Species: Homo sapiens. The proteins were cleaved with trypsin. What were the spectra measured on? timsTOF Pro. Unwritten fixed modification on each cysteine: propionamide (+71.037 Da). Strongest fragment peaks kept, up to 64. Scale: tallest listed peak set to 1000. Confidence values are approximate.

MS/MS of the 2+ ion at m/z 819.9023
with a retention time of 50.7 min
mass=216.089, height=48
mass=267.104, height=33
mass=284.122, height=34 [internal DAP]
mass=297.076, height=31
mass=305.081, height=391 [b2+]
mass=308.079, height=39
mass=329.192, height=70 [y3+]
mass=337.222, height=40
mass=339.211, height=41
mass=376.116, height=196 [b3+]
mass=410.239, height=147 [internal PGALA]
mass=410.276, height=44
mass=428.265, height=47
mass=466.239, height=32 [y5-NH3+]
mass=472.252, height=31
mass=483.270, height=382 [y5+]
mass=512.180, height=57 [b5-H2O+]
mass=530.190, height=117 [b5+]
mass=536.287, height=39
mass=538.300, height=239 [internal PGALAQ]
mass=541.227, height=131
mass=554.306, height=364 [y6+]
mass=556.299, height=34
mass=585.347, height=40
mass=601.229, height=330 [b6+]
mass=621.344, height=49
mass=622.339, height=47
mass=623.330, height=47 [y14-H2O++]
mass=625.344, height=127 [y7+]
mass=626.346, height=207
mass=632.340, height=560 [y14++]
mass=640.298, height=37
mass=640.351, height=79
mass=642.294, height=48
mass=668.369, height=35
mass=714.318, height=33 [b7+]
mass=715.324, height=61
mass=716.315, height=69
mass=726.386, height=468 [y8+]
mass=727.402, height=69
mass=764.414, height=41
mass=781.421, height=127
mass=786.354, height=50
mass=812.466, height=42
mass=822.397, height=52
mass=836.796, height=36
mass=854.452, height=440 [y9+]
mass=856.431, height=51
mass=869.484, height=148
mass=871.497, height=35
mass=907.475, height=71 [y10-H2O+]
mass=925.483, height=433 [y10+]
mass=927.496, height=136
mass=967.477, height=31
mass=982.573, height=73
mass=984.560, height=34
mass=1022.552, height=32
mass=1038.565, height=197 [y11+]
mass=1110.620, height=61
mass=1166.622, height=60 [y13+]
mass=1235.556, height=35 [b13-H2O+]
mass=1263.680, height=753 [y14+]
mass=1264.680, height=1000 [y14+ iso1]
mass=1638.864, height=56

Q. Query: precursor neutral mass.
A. It is 1637.790 Da, since (m/z − 1.00728) × 2 gives that value.

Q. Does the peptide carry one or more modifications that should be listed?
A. Yes. The peptide carries the following: acetylation on the N-terminus and oxidation on M1.

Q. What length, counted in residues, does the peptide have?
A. Peptide length = 17 residues.

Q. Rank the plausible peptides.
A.
#1 [Acetyl]-M[Oxidation]DAPGALAQTAAPGPGR, secure